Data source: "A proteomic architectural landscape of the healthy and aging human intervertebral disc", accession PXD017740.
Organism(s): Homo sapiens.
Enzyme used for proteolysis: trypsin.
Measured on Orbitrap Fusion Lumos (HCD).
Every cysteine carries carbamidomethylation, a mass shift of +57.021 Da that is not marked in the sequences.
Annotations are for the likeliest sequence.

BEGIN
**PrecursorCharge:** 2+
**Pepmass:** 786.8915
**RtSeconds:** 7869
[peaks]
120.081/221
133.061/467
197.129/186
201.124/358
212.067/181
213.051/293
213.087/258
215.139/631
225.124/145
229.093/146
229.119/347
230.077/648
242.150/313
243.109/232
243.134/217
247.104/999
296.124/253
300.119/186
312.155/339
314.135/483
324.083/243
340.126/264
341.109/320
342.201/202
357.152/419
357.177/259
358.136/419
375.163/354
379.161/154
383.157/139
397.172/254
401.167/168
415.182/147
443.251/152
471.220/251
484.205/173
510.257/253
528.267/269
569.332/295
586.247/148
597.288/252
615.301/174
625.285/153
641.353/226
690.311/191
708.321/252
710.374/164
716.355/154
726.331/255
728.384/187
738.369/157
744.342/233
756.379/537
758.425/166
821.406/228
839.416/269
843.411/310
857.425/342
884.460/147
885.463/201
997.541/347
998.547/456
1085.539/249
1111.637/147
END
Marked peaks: 133.061 y1 +N, 247.104 y2 +N, 375.163 y3 +Q, 716.355 y6 +LDL, 243.134 b2 +EI, 744.342 b7, 857.425 b8 +L, 1085.539 b10 +LD, 229.093 y2-H2O, 230.077 y2-NH3, 357.152 y3-H2O, 358.136 y3-NH3, 471.220 y4-NH3, 586.247 y5-NH3, 225.124 b2-H2O, 312.155 b3-H2O, 625.285 b6-H2O, 726.331 b7-H2O, 839.416 b8-H2O, 215.139 a2, 296.124 internal-PDT-H2O, 300.119 internal-SPD, 314.135 internal-PDT, 342.201 internal-LLD, 357.177 internal-DLQ, 401.167 internal-SPDT, 415.182 internal-PDTT, 443.251 internal-TLLD, 528.267 internal-PDTTL, 641.353 internal-PDTTLL
Proposed peptide: EISPDTTLLDLQNN
How sure: almost certain
Also possible: none in contention
Modified residues: none
Formula: C66H109N17O27
Calculated monoisotopic mass: 1571.7679 Da
Precursor mass error: +0.4 ppm
Bond coverage: 7 of 13
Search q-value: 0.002
Organism: Homo sapiens
Neutral mass: 1571.768 Da
Termini: one end was not made by the enzyme